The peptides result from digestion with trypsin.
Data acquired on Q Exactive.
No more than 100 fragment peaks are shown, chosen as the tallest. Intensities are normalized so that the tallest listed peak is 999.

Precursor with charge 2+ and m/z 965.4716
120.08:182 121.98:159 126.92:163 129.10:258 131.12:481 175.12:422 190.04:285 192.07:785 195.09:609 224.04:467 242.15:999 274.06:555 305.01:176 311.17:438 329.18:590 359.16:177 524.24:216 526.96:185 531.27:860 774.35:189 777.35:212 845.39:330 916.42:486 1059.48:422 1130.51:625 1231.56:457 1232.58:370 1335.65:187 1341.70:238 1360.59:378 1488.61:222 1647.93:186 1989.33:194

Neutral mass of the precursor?
1928.929 Da, the result of (m/z minus 1.00728) times 2.

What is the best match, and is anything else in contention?
LQSLQETAE(+14.02)AANEPMQR
Estimated confidence: 0.90

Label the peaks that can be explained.
242.15 b2+, 531.27 y4+, 1130.51 y10+, 329.18 b3+, 916.42 y8+, 1231.56 y11+, 311.17 b3-H2O+, 175.12 y1+, 1059.48 y9+, 1360.59 y12+, 845.39 y7+, 774.35 y6+

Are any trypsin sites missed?
None were missed.